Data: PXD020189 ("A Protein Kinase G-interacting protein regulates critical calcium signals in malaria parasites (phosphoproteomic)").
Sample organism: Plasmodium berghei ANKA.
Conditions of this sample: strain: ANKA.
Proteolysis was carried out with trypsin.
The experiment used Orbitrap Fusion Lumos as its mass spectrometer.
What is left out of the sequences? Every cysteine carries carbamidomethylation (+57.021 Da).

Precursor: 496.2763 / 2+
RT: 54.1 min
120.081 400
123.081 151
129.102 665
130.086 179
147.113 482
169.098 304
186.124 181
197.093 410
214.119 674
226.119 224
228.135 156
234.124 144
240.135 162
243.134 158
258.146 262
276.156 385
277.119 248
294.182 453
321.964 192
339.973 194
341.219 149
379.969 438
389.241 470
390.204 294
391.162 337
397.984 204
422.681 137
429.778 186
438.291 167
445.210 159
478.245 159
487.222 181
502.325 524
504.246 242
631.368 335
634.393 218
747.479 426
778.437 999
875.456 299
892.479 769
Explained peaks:
147.113: y1
276.156: y2
389.241: y3
502.325: y4
631.368: y5
778.437: y6
892.479: y7
214.119: b2
129.102: y1-H2O
130.086: y1-NH3
258.146: y2-H2O
875.456: y7-NH3
197.093: b2-NH3
186.124: a2
243.134: internal EI
277.119: internal FE
390.204: internal FEI
391.162: internal NFE
504.246: internal NFEI
120.081: Imm-F
Proposed peptide: VNFEIIEK, confident
Mods: none
Formula: C46H74N10O14
Theoretical neutral mass: 990.5386 Da
Intensity explained: 65%
Taxon: Plasmodium berghei
Neutral mass: 990.538 Da
Order not fixed by the main ion series: none